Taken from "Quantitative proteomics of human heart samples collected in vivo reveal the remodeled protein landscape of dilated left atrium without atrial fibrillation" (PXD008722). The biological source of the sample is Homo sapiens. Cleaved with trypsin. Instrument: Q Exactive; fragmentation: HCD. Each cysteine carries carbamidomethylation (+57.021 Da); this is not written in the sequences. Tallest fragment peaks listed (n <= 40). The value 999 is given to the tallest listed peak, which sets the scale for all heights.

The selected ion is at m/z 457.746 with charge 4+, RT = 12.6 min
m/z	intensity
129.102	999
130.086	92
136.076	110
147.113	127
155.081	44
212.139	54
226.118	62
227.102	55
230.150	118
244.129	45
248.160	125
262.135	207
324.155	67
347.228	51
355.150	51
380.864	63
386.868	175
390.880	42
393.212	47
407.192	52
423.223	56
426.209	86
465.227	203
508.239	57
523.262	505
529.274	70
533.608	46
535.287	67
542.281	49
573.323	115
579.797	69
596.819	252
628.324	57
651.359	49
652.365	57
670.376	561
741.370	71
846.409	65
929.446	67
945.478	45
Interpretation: TKYDKPGRPDPPEVTK, secure
Modifications: none
Formula: C81H130N22O26
Theoretical neutral mass: 1826.9527 Da
Source protein: Titin (TTN, Q8WZ42)
Residues whose order the peaks leave open: T1-K2, P6-D10, P12-E13
Labelled peaks:
  129.102 y1-H2O
  670.376 y6
  523.262 int PGRPD
  596.819 y11(2+)
  386.868 b10(3+)
  147.113 y1
  248.160 y2
  230.150 b2
  573.323 y5
  136.076 imm(Y)
  130.086 y1-NH3
  426.209 int GRPD
  741.370 b13(2+)
  579.797 b10(2+)
  324.155 int PPE
  535.287 int KYDK
  628.324 b11(2+)
  508.239 b4
  652.365 y6-H2O
  423.223 int PPEV
  227.102 int PE
  212.139 b2-H2O
  407.192 int KYD
  347.228 y3
  393.212 b3
  533.608 y14(3+)
  244.129 int DK
  155.081 int PG